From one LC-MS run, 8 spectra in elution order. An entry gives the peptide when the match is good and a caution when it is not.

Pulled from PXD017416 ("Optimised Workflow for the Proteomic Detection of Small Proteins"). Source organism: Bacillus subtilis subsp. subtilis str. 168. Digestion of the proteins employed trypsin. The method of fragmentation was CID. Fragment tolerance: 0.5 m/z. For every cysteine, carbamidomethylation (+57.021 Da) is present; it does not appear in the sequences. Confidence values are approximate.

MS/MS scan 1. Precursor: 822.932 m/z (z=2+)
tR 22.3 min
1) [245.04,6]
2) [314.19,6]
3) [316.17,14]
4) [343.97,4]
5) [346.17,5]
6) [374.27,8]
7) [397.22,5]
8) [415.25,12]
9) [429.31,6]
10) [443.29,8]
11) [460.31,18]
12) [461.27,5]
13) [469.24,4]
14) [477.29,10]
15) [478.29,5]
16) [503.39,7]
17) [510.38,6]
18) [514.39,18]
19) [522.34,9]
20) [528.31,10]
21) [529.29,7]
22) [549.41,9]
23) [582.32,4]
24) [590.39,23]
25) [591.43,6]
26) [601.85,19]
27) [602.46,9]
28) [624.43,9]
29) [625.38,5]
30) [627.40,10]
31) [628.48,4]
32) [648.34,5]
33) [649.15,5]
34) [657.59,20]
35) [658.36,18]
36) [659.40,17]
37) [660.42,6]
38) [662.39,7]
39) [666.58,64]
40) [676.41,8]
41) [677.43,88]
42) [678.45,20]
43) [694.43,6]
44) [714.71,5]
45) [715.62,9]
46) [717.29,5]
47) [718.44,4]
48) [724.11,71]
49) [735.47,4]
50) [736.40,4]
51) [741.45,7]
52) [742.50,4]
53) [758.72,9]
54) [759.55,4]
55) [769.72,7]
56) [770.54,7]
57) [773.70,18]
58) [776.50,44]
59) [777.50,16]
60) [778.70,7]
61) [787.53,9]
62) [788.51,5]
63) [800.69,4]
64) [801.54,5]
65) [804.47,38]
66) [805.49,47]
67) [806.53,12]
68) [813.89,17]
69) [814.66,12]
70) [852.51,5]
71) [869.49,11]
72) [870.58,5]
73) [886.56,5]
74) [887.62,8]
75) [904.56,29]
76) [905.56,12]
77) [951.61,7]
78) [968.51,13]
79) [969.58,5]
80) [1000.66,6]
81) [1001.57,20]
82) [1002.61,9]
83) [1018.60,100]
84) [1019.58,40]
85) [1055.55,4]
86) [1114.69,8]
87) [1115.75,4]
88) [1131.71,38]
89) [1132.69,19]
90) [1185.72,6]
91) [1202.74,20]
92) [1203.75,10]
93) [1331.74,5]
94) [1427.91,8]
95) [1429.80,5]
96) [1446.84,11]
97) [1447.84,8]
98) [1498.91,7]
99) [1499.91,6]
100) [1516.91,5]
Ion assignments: b3+ at 314.19, y3+ at 374.27, a4+ at 415.25, b4+ at 443.29, y4+ at 503.39, b5+ at 514.39, y5+ at 590.39, y5+ iso1 at 591.43, y11++ at 601.85, b6+ at 627.40, b6+ iso1 at 628.48, y12-H2O++ at 657.59, y12++ at 666.58, y6+ at 677.43, y6+ iso1 at 678.45, y13++ at 724.11, b7+ at 741.45, b7+ iso1 at 742.50, y14++ at 773.70, y7+ at 776.50, y7+ iso1 at 777.50, p-H2O++ at 813.89, b8-NH3+ at 852.51, b8+ at 869.49, b8+ iso1 at 870.58, y8-H2O+ at 886.56, y8-NH3+ at 887.62, y8+ at 904.56, y8+ iso1 at 905.56, b9-NH3+ at 951.61, b9+ at 968.51, b9+ iso1 at 969.58, y9-H2O+ at 1000.66, y9-NH3+ at 1001.57, y9-NH3+ iso1 at 1002.61, y9+ at 1018.60, y9+ iso1 at 1019.58, b10+ at 1055.55, y10+ at 1131.71, y10+ iso1 at 1132.69, y11-NH3+ at 1185.72, y11+ at 1202.74, y11+ iso1 at 1203.75, y12+ at 1331.74, b13+ at 1427.91, y13-NH3+ at 1429.80, y13+ at 1446.84, y13+ iso1 at 1447.84, b14+ at 1498.91, b14+ iso1 at 1499.91
Proposed sequence: VVDEAINQVSSQ[+0.9840]RAK [98%]
Share of listed intensity explained: 67% | Bond coverage: 14 of 14 | Source protein: Flagellin (hag, P02968)

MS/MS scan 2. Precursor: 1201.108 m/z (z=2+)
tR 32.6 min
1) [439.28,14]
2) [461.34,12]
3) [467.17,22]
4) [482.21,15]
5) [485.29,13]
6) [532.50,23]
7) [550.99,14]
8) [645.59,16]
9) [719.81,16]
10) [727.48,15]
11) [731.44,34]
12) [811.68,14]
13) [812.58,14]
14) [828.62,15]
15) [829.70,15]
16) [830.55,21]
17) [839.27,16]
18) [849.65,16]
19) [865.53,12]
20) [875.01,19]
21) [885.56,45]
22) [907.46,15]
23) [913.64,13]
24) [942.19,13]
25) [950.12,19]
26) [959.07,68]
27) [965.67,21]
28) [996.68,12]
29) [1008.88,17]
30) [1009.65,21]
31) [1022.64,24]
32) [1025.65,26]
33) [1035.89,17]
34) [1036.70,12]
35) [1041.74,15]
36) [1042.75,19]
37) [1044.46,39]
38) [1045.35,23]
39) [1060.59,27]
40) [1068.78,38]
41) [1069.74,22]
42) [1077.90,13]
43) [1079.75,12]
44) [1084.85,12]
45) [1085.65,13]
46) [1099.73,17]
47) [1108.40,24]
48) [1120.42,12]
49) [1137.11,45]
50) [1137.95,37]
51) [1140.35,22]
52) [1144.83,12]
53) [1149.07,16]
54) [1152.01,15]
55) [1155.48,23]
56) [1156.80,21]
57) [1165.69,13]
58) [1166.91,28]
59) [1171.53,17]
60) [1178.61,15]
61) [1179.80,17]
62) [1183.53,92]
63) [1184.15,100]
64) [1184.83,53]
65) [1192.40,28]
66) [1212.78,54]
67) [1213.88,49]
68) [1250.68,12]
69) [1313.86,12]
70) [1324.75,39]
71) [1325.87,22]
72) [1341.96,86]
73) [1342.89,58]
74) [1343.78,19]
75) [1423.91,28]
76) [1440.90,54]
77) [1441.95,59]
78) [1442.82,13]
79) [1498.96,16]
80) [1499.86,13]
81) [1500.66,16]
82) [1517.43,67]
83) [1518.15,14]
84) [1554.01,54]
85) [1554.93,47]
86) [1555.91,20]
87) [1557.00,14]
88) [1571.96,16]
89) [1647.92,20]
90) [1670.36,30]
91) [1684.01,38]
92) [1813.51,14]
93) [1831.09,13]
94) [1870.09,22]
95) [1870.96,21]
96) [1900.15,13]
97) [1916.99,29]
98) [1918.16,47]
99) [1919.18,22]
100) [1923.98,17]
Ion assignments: y4+ at 461.34, b5+ at 485.29, y5+ at 532.50, y7+ at 731.44, y8+ at 828.62, b8-H2O+ at 830.55, y9+ at 885.56, y18++ at 959.07, y19++ at 1008.88, y10+ at 1041.74, b10-H2O+ at 1042.75, y20++ at 1044.46, b10+ at 1060.59, y21++ at 1108.40, p-H2O++ at 1192.40, y12+ at 1212.78, y12+ iso1 at 1213.88, y13+ at 1341.96, y13+ iso1 at 1342.89, y14+ at 1440.90, y14+ iso1 at 1441.95, b14-H2O+ at 1498.96, y15+ at 1554.01, y15+ iso1 at 1554.93, b18+ at 1870.09, b18+ iso1 at 1870.96, y18+ at 1916.99, b19-NH3+ at 1923.98
Proposed sequence: EGQAVSFEIVEGNRGPQAANVTK [99%]
Share of listed intensity explained: 38% | Bond coverage: 14 of 22 | Source protein: Cold shock protein CspB (cspB, P32081) | Termini: one end was not made by the enzyme

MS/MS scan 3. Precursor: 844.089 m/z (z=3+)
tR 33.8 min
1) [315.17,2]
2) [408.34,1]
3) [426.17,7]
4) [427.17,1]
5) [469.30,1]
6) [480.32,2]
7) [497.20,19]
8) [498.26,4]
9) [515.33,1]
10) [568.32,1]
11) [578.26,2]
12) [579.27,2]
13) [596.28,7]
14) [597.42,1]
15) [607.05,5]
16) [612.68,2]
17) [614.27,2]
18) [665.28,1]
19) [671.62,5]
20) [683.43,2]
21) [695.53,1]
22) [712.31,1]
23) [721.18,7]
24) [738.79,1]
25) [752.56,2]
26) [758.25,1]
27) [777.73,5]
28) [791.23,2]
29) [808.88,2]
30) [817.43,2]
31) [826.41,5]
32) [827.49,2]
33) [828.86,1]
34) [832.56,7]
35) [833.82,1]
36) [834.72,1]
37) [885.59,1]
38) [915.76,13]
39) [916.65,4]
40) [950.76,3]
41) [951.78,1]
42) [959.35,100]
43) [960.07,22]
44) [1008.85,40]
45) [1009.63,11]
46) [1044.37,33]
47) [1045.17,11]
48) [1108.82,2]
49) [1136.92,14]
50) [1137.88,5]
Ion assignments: b4-H2O+ at 426.17, b4-H2O+ iso1 at 427.17, b5-H2O+ at 497.20, b6-H2O+ at 596.28, b6-H2O+ iso1 at 597.42, y12++ at 607.05, y13++ at 671.62, y14++ at 721.18, y15++ at 777.73, y17++ at 915.76, y18++ or b9-H2O+ at 959.35, y19++ at 1008.85, y20++ at 1044.37, y22++ at 1136.92
Proposed sequence: EEGQAVSFEIVEGNRGPQAANVTK [99%]
Share of listed intensity explained: 70% | Bond coverage: 8 of 23 | Source protein: Cold shock protein CspB (cspB, P32081) | Termini: one end was not made by the enzyme

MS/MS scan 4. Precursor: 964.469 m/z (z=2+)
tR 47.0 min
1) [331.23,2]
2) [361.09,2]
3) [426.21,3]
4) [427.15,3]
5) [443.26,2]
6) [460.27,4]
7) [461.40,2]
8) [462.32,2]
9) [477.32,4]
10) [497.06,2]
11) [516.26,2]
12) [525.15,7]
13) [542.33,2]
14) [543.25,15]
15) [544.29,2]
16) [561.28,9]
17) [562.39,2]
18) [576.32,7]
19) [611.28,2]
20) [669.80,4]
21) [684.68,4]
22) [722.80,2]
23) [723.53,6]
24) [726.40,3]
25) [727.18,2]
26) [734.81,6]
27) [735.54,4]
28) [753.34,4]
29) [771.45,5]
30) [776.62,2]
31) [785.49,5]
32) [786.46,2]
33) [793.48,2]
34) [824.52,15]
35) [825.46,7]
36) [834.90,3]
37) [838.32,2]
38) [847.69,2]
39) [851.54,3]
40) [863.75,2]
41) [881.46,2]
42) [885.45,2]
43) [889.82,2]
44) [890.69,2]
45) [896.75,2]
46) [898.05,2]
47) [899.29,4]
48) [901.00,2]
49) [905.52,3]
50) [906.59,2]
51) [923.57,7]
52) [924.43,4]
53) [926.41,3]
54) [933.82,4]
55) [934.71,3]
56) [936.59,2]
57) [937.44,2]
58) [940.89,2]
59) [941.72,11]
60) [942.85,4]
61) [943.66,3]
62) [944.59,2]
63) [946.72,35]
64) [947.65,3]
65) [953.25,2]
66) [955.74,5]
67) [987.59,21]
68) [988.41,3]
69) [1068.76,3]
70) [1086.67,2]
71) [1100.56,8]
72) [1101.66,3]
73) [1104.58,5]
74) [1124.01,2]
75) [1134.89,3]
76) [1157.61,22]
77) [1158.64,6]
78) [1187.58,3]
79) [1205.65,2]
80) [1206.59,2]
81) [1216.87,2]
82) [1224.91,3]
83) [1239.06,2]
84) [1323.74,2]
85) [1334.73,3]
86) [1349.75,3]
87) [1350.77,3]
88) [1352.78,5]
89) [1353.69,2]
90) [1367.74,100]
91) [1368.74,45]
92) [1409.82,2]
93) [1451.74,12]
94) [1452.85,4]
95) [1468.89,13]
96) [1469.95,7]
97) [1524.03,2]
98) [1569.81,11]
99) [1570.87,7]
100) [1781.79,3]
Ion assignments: b5+ at 460.27, b6-H2O+ at 543.25, b6-H2O+ iso1 at 544.29, b6+ at 561.28, b6+ iso1 at 562.39, y5+ at 576.32, y6+ at 723.53, b8-H2O+ at 753.34, b8+ at 771.45, y14++ at 785.49, y7+ at 824.52, y7+ iso1 at 825.46, b10-H2O+ at 923.57, b10-H2O+ iso1 at 924.43, b10+ at 941.72, b10+ iso1 at 942.85, y8+ at 987.59, y8+ iso1 at 988.41, b11-H2O+ at 1086.67, y9+ at 1100.56, y9+ iso1 at 1101.66, b11+ at 1104.58, y10+ at 1157.61, y10+ iso1 at 1158.64, b12-H2O+ at 1187.58, b12+ at 1205.65, b12+ iso1 at 1206.59, b13-H2O+ at 1334.73, y12-H2O+ at 1349.75, b13+ at 1352.78, b13+ iso1 at 1353.69, y12+ at 1367.74, y12+ iso1 at 1368.74, y13-NH3+ at 1451.74, y13-NH3+ iso1 at 1452.85, y13+ at 1468.89, y13+ iso1 at 1469.95, y14+ at 1569.81, y14+ iso1 at 1570.87, b17+ at 1781.79
Proposed sequence: GSDVTTPLGLYTFGNEEK [99%]
Share of listed intensity explained: 68% | Bond coverage: 10 of 17 | Source protein: Swarming motility protein SwrC (swrC, O31501) | Termini: one end was not made by the enzyme

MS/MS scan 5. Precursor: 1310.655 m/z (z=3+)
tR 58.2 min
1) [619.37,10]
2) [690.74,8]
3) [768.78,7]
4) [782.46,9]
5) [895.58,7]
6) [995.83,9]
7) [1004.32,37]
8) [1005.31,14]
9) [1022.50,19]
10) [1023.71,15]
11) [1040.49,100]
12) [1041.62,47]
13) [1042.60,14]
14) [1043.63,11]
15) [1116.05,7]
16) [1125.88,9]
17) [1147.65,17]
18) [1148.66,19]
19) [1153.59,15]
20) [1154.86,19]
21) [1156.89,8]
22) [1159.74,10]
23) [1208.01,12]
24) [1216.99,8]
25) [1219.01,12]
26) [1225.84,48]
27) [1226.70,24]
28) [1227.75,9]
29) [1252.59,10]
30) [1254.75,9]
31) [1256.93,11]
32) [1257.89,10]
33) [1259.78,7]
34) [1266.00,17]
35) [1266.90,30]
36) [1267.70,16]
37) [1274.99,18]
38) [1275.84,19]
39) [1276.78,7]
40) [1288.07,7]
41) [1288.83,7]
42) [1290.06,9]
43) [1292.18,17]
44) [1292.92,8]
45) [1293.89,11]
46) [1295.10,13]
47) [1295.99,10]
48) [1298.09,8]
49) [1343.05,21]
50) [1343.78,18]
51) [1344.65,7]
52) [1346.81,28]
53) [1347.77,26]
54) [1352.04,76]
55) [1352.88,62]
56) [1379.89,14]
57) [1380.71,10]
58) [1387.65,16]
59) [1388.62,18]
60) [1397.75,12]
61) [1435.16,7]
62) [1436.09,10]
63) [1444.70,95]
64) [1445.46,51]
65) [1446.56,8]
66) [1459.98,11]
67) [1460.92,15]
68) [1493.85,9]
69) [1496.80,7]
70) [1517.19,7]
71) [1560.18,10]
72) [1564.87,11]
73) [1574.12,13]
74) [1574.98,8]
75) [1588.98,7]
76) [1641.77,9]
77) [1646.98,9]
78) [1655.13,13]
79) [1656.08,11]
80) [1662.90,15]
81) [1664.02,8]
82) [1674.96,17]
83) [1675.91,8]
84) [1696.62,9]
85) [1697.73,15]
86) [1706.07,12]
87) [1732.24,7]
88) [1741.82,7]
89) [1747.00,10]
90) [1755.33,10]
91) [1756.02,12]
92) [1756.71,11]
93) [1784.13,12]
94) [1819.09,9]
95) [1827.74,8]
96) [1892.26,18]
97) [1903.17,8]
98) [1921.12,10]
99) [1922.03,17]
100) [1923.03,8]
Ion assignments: y6+ at 619.37, y7+ at 782.46, y8+ at 895.58, y20++ at 1004.32, y11+ at 1154.86, b21++ at 1216.99, y12+ at 1225.84, y12+ iso1 at 1226.70, y24++ at 1274.99, b23++ at 1295.10, b24++ at 1352.04, y14+ at 1397.75, y27++ at 1444.70, b13+ at 1493.85, y15+ at 1496.80, b29++ at 1574.12, b14-NH3+ at 1662.90, b14-NH3+ iso1 at 1664.02, b31++ at 1706.07, b33++ at 1784.13, b34++ at 1827.74, b16+ at 1922.03, b16+ iso1 at 1923.03
Proposed sequence: EN[+0.9840]ASRYGFDIPEIWIEPGRSLVGDAGTTLYTVGSQK with an M+2 precursor [90%]
Share of listed intensity explained: 30% | Bond coverage: 15 of 35 | Source protein: Diaminopimelate decarboxylase (lysA, P23630)

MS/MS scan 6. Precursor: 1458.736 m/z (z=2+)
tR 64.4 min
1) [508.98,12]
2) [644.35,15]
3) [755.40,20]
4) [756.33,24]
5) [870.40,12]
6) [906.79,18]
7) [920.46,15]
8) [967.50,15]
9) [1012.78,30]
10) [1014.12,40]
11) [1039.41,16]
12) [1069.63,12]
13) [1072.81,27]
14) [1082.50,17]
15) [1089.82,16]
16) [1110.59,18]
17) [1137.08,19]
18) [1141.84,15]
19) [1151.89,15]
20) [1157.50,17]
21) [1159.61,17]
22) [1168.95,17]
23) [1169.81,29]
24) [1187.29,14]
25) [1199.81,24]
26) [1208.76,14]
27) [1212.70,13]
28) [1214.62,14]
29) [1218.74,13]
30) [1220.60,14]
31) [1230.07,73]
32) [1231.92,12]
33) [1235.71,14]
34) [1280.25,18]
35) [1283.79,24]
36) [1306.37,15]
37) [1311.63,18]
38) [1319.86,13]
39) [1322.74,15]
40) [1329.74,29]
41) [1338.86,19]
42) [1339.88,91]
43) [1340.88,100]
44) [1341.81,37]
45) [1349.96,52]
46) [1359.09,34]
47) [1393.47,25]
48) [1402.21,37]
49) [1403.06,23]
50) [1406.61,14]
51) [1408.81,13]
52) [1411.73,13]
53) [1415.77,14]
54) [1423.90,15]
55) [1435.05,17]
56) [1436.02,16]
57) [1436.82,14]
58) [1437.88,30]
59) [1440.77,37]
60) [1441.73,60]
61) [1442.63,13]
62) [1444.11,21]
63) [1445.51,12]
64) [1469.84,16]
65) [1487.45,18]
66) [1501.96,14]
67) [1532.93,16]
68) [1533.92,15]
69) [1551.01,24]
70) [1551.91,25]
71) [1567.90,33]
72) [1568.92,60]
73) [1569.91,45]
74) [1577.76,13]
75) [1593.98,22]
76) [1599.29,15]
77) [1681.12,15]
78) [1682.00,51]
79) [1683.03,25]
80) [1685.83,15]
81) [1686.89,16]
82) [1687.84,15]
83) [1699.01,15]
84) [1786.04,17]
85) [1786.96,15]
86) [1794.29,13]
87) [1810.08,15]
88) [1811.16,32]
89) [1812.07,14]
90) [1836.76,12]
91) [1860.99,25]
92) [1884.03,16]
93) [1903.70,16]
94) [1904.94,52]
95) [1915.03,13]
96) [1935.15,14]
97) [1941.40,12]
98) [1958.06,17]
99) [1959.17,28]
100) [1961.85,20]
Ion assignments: b6+ at 644.35, b7-H2O+ at 755.40, b7-NH3+ at 756.33, y10+ at 1012.78, y20++ at 1072.81, y23++ or b23++ at 1230.07, b11+ at 1235.71, y12+ at 1283.79, y13+ at 1340.88, y13+ iso1 at 1341.81, y25-H2O++ at 1349.96, y25++ at 1359.09, y14+ at 1469.84, y15+ at 1568.92, y15+ iso1 at 1569.91, y16+ at 1682.00, y16+ iso1 at 1683.03, y17+ at 1811.16, y17+ iso1 at 1812.07, b17+ at 1904.94, y18+ at 1958.06
Proposed sequence: SLEEGQEVSFEIVEGN[+0.9840]RGPQASNVVKL [65%]; else SLEEGQEVSFEIVEGNRGPQ[+0.9840]ASNVVKL [5%]; else SLEEGQEVSFEIVEGNRGPQASN[+0.9840]VVKL [5%]
These differ only in where the modification sits.

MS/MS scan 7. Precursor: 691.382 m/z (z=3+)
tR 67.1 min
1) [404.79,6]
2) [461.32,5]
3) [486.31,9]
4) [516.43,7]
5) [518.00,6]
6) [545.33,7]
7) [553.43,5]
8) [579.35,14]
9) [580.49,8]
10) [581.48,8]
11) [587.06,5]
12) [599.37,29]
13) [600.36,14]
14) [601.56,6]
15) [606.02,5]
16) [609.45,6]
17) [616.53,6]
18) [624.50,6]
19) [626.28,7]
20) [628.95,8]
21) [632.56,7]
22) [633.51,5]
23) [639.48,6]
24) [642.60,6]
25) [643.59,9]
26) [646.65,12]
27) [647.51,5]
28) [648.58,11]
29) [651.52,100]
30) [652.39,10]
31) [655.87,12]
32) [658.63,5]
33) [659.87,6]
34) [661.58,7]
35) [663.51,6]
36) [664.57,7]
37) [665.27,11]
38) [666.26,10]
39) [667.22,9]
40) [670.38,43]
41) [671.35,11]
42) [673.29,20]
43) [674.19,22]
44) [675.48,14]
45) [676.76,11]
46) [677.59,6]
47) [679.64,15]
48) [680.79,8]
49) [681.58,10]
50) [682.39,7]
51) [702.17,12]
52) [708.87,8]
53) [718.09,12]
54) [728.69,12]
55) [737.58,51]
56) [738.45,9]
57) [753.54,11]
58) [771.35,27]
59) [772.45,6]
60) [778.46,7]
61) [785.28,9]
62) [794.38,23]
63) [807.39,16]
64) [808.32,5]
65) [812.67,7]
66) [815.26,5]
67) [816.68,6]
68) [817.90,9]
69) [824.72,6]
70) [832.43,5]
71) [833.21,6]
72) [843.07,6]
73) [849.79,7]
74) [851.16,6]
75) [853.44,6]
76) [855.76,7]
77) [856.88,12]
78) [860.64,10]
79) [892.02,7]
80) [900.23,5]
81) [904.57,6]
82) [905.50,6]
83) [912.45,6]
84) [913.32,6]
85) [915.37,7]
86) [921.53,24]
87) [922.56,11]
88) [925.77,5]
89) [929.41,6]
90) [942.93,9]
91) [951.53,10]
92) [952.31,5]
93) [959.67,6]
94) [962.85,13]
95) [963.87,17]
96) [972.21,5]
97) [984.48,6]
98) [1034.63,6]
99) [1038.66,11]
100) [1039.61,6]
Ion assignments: b5+ at 486.31, y5+ at 579.35, b6+ at 599.37, b6+ iso1 at 600.36, y12++ at 651.52, b7+ at 670.38, b7+ iso1 at 671.35, y13++ at 702.17, y14++ at 737.58, b8+ at 771.35, b8+ iso1 at 772.45, y7+ at 807.39, y7+ iso1 at 808.32, y8+ at 921.53, y8+ iso1 at 922.56, y18++ at 951.53, y9+ at 1034.63, b11+ at 1038.66, b11+ iso1 at 1039.61
Proposed sequence: GISDLIATPGLINLDFADVK [99%]
Share of listed intensity explained: 38% | Bond coverage: 9 of 19 | Source protein: Cell division protein FtsZ (ftsZ, P17865) | Termini: one end was not made by the enzyme

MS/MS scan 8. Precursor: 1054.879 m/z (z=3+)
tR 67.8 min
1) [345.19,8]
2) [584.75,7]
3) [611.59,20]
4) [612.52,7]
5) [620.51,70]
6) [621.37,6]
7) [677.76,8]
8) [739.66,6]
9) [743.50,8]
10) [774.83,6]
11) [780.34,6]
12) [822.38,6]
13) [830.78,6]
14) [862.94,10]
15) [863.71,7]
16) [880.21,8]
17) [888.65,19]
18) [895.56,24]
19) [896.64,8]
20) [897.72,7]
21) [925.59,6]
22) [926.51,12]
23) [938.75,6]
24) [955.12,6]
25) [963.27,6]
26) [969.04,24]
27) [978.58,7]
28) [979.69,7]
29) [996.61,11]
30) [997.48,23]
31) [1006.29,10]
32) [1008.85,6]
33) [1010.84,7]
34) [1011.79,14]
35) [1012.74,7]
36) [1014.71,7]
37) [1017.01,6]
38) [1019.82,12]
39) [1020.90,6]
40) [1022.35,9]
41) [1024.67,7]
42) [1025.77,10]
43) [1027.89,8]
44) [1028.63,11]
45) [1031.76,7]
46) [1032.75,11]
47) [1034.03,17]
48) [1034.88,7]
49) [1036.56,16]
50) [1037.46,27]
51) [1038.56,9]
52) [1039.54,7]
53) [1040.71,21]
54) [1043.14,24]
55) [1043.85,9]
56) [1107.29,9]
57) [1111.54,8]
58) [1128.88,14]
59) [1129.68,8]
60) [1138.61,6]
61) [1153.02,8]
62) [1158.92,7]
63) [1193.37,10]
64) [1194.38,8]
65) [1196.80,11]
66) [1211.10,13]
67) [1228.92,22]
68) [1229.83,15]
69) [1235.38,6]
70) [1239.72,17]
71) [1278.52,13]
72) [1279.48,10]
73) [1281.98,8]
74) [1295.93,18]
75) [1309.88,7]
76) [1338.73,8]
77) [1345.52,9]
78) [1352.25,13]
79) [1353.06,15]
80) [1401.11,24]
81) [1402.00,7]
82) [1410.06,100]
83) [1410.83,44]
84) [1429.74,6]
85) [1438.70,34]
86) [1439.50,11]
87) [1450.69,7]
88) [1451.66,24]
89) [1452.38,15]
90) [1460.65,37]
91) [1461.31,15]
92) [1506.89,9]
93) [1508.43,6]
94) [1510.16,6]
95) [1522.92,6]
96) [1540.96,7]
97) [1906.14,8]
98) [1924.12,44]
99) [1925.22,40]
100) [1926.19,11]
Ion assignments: y3+ at 345.19, y11++ at 620.51, y7+ at 743.50, y16++ at 862.94, y26+++ at 969.04, y9+ at 1028.63, y19-H2O++ at 1031.76, y19++ at 1040.71, b10+ at 1196.80, b21++ at 1211.10, y11+ at 1239.72, b23++ at 1295.93, b11+ at 1309.88, b24++ at 1352.25, b25++ at 1410.06, b12+ at 1438.70, b26++ at 1460.65, y14+ at 1540.96, b17+ at 1924.12, b17+ iso1 at 1925.22
Proposed sequence: EQ[+0.9840]IEQAVRQILEAIGEDPNREGLLDTPK [55%]; else EQIEQAVRQ[+0.9840]ILEAIGEDPNREGLLDTPK [20%]; else EQIEQ[+0.9840]AVRQILEAIGEDPNREGLLDTPK [15%]
These differ only in where the modification sits.
Source protein: GTP cyclohydrolase 1 (folE, P19465)